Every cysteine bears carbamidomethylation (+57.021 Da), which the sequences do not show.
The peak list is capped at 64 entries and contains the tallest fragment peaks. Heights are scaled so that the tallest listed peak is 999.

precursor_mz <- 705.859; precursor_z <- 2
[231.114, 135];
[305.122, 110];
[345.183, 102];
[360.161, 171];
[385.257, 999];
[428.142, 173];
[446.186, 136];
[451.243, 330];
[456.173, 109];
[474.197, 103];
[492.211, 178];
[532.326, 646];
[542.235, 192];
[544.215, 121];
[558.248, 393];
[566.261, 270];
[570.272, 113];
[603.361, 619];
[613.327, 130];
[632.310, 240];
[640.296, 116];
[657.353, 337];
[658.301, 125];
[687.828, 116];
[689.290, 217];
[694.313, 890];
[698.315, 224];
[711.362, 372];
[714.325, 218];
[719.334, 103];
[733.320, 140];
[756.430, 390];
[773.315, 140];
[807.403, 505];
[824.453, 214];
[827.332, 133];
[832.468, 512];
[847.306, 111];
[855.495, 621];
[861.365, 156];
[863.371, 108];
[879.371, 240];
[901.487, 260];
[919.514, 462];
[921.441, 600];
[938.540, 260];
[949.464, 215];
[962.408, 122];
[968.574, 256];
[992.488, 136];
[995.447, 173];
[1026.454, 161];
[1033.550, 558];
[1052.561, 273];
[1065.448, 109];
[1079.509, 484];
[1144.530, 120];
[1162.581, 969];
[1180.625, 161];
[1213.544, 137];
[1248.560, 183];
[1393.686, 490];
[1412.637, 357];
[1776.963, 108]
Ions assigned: 385.257 y3 +PLR, 532.326 y4 +F, 603.361 y5 +A, 832.468 y7 +QT, 919.514 y8 +S, 1033.550 y9 +N, 1162.581 y10 +E, 632.310 y11++ +T, 492.211 b4, 879.371 b8, 1026.454 b9 +F, 901.487 y8-H2O, 451.243 y8-H2O++, 231.114 b2-H2O, 360.161 b3-H2O, 474.197 b4-H2O, 689.290 b6-H2O, 861.365 b8-H2O
Proposed peptide: FTENSQTAFPLR (prob. 0.99)
Formula: C63H95N17O20; Calculated mass: 1409.6939 Da; Source protein: TonB-dependent receptor, plug (Fjoh_3092, A5FFB9); Neutral mass: 1409.703 Da

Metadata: The sample was sourced from Flavobacterium johnsoniae. Enzymatic digestion was performed using trypsin. For these measurements the instrument was timsTOF Pro.